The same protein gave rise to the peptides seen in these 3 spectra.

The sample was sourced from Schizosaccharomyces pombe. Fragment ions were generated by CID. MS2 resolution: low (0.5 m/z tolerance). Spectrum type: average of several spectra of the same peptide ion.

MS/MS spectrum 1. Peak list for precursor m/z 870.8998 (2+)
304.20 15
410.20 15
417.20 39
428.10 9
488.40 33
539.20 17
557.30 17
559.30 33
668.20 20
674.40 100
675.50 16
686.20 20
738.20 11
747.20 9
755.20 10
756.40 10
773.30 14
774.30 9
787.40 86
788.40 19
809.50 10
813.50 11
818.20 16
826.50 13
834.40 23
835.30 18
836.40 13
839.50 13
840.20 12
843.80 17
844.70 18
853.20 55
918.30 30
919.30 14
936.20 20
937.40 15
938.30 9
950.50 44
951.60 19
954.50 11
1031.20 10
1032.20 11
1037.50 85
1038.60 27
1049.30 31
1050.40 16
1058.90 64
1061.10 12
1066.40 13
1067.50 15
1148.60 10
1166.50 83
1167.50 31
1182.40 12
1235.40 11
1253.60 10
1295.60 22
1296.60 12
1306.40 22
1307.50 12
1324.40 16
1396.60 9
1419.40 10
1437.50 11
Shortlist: {"ETNTEESYIDAAIER": "99%"}
Annotated peaks:
304.20 → y2
417.20 → y3
428.10 → b4-H2O
488.40 → y4
557.30 → b5-H2O
559.30 → y5
674.40 → y6
675.50 → y6 iso1
686.20 → b6-H2O
773.30 → b7-H2O
787.40 → y7
788.40 → y7 iso1
950.50 → y8
951.60 → y8 iso1
954.50 → b8
1037.50 → y9
1038.60 → y9 iso1
1067.50 → b9
1166.50 → y10
1167.50 → y10 iso1
1182.40 → b10
1235.40 → b11-H2O
1253.60 → b11
1295.60 → y11
1296.60 → y11 iso1
1324.40 → b12
1396.60 → y12
1437.50 → b13

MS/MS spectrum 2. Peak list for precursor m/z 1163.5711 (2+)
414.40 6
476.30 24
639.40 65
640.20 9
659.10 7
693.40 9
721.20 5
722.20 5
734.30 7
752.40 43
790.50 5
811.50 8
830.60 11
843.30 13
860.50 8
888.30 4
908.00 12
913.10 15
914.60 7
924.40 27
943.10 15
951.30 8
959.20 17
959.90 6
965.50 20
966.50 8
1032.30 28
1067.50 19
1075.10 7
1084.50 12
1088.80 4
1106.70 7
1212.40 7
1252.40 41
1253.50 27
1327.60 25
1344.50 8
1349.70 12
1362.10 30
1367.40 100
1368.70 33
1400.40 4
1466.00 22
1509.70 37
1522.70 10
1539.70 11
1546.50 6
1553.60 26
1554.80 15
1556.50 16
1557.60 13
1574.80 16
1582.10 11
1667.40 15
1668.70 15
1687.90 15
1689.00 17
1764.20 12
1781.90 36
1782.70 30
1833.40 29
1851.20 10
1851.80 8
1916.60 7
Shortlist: {"ASSWLNNSVDTWNVIYTLDK": "99%"}
Annotated peaks:
414.40 → b4-H2O
476.30 → y4
639.40 → y5
659.10 → b6
752.40 → y6
843.30 → b8-NH3
860.50 → b8
959.20 → b9
965.50 → y8
966.50 → y8 iso1
1084.50 → y18^2+
1252.40 → y10
1253.50 → y10 iso1
1344.50 → b12-NH3
1349.70 → y11-H2O
1367.40 → y11
1553.60 → y13
1556.50 → b14-H2O
1557.60 → b14-H2O iso1
1574.80 → b14
1687.90 → b15
1689.00 → b15 iso1
1781.90 → y15

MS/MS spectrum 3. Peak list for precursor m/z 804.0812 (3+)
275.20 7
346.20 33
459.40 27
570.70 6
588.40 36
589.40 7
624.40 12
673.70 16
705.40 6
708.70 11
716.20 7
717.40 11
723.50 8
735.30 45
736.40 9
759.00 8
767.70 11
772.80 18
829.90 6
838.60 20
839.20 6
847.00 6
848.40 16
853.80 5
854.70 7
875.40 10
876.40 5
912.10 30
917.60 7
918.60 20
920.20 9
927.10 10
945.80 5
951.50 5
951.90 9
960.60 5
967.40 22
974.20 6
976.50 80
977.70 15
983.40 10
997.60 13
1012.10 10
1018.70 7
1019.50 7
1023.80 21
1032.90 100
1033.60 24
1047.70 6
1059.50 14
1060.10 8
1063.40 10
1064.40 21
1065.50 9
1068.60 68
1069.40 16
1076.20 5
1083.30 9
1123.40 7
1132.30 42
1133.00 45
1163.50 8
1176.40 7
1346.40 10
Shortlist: {"DFHAAYSSALLAVSELFEIAQK": "99%"}
Annotated peaks:
275.20 → y2
346.20 → y3
459.40 → y4
588.40 → y5
589.40 → y5 iso1
624.40 → b12^2+
673.70 → b13^2+
705.40 → b6
717.40 → b14^2+ or y6-H2O
735.30 → y6
736.40 → y6 iso1
772.80 → b15-H2O^2+
838.60 → b16^2+
848.40 → y7
853.80 → y16^2+
912.10 → b17^2+
960.60 → y8-NH3
967.40 → b18-H2O^2+
976.50 → b18^2+
1032.90 → b19^2+
1059.50 → b20-H2O^2+
1063.40 → b10
1064.40 → y9
1065.50 → y9 iso1
1068.60 → b20^2+
1133.00 → b21^2+
1163.50 → y10
1176.40 → b11

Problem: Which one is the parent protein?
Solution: Negative regulator of ofd1 (nro1, Q9USJ7).

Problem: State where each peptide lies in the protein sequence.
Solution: DFHAAYSSALLAVSELFEIAQK (115-136), ETNTEESYIDAAIER (140-154), ASSWLNNSVDTWNVIYTLDK (315-334).

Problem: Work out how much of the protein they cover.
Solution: Of the 393 residues in the protein, the peptides cover 57, or 15%.